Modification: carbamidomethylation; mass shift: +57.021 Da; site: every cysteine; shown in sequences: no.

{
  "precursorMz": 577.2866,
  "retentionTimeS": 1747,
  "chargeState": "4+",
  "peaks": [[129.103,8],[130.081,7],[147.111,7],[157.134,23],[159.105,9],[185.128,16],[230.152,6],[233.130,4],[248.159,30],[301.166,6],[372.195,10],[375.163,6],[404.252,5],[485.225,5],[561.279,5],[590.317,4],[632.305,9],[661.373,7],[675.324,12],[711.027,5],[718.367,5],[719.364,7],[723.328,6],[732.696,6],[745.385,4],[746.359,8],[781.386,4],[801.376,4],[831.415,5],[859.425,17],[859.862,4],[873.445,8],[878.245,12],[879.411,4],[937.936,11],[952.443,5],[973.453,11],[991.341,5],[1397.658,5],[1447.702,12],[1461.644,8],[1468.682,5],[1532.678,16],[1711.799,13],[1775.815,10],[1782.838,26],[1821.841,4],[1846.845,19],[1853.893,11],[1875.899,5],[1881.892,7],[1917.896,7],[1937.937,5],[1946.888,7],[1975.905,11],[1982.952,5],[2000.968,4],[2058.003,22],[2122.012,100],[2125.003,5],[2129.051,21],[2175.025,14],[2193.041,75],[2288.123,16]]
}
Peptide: IASGRPYNPSM(ox)SRPDAWGVTK [very high]
Modified residues: oxidation on M11 | Molecular formula: C100H156N30O31S | Calculated mass: 2305.1273 Da | Precursor error: -4.4 ppm | Share of listed intensity explained: 57% | Backbone bonds with an ion: 12 of 20 | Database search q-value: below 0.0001 | Precursor neutral mass: 2305.117 Da | Residues the ladder does not order: S3-R5, P6-Y7, P9-S10, M11-R13, P14-D15, G18-V19
Marked peaks:
- 129.103: y1-H2O
- 130.081: y1-NH3
- 147.111: y1
- 157.134: a2
- 185.128: b2
- 230.152: y2-H2O
- 248.159: y2
- 372.195: internal ASGR
- 375.163: internal PYN
- 404.252: y4
- 561.279: p-CH4SO^4+
- 590.317: y5
- 632.305: y11^2+
- 661.373: y6
- 745.385: b7
- 781.386: y14^2+
- 859.425: b8
- 873.445: y8
- 1447.702: y13
- 1821.841: y16
- 2058.003: y19-CH4SO
- 2122.012: y19
- 2129.051: y20-CH4SO
- 2175.025: y20-H2O
- 2193.041: y20

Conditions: Proteolytic enzyme: trypsin.